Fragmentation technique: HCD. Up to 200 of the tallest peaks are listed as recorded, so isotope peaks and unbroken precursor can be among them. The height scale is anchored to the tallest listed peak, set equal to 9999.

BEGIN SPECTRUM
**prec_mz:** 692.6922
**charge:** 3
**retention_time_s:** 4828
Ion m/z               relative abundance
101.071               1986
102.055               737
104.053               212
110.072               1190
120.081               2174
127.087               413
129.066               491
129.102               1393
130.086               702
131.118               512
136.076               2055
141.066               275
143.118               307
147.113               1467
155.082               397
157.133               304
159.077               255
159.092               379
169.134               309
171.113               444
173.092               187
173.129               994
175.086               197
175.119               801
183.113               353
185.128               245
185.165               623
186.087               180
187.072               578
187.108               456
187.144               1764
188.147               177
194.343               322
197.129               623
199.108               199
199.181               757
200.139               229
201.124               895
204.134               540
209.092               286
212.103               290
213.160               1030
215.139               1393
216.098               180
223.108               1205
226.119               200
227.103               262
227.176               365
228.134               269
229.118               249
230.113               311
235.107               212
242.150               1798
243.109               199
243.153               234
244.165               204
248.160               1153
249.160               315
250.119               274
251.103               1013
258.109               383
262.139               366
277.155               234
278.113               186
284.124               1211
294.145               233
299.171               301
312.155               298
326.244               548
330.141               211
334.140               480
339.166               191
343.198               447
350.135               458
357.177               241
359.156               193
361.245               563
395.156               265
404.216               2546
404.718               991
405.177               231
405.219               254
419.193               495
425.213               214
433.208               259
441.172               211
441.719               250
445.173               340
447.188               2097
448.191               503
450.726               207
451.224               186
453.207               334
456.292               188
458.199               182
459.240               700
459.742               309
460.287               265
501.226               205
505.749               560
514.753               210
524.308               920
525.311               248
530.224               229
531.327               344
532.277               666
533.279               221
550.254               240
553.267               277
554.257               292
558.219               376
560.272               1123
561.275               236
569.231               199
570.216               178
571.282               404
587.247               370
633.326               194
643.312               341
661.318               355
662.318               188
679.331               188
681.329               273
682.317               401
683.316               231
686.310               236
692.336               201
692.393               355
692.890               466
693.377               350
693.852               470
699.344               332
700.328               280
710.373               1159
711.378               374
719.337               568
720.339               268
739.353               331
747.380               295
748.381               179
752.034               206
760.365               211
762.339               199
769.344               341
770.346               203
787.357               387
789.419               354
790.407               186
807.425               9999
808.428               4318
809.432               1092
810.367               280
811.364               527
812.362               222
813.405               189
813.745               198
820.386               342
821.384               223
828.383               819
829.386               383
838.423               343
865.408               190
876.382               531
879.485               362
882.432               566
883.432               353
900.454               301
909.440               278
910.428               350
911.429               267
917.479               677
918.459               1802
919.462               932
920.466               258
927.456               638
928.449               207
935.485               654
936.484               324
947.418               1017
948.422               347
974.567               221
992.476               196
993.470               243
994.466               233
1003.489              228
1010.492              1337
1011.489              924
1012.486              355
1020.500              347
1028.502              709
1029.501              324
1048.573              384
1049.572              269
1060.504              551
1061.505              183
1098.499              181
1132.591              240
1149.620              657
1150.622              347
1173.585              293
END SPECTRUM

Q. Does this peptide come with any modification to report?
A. No, there is none to report.

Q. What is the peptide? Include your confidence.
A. GALGGNTQEVTLQPGEYITK - 0.99

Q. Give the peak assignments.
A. 101.071 = a2 | 102.055 = Imm-E | 127.087 = int(PG-CO) | 129.066 = b2 | 129.102 = y1-H2O | 130.086 = y1-NH3 | 136.076 = Imm-Y | 143.118 = int(LG-CO) | 147.113 = y1 | 155.082 = int(PG) | 157.133 = int(AL-CO) | 159.077 = int(GE-CO) | 171.113 = int(LG) | 173.129 = int(VT-CO) | 183.113 = int(VT-H2O) | 185.128 = int(AL) | 187.072 = int(GE) | 187.144 = int(TL-CO) | 188.147 = int(TL-CO)+i | 197.129 = int(TL-H2O) | 201.124 = int(VT) | 212.103 = int(TQ-H2O) | 215.139 = int(TL) | 216.098 = int(NT) | 226.119 = int(QP) | 228.134 = int(LGG) | 229.118 = int(EV) | 230.113 = int(TQ) | 242.150 = b3 | 243.153 = b3+i | 248.160 = y2 | 249.160 = int(YI-CO) | 258.109 = int(QE) | 277.155 = int(YI) | 284.124 = int(PGE) | 299.171 = b4 | 330.141 = int(GGNT) | 339.166 = int(QEV-H2O) | 343.198 = int(TLQ) | 350.135 = int(GEY) | 357.177 = int(QEV) | 359.156 = int(TQE) | 361.245 = y3 | 404.216 = y7(2+) | 404.718 = y7(2+)+i | 405.219 = y7(2+)+2i | 447.188 = int(PGEY) | 448.191 = int(PGEY)+i | 453.207 = b6-NH3 | 459.240 = y8-H2O(2+) | 459.742 = y8-H2O(2+)+i | 524.308 = y4 | 525.311 = y4+i | 554.257 = b7-NH3 | 560.272 = int(PGEYI) | 561.275 = int(PGEYI)+i | 571.282 = b7 | 661.318 = int(PGEYIT) | 662.318 = int(PGEYIT)+i | 681.329 = b8-H2O | 682.317 = b8-NH3 | 683.316 = b8-NH3+i | 699.344 = b8 | 710.373 = y6 | 711.378 = y6+i | 789.419 = y7-H2O | 807.425 = y7 | 808.428 = y7+i | 809.432 = y7+2i | 810.367 = b9-H2O | 811.364 = b9-NH3 | 812.362 = b9-NH3+i | 828.383 = b9 | 829.386 = b9+i | 909.440 = b10-H2O | 910.428 = b10-NH3 | 911.429 = b10-NH3+i | 917.479 = y8-H2O | 918.459 = y8-NH3 | 919.462 = y8-NH3+i | 920.466 = y8-NH3+2i | 927.456 = b10 | 935.485 = y8 | 936.484 = y8+i | 1010.492 = b11-H2O | 1011.489 = b11-H2O+i | 1012.486 = b11-H2O+2i | 1028.502 = b11 | 1029.501 = b11+i | 1048.573 = y9 | 1049.572 = y9+i | 1132.591 = y10-NH3 | 1149.620 = y10 | 1150.622 = y10+i

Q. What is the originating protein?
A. Pancreatic adenocarcinoma up-regulated factor (ZG16B, Q96DA0), residues 66 to 85.

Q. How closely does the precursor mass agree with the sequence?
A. The m/z calculates to 692.6918, so the error is +0.6 ppm.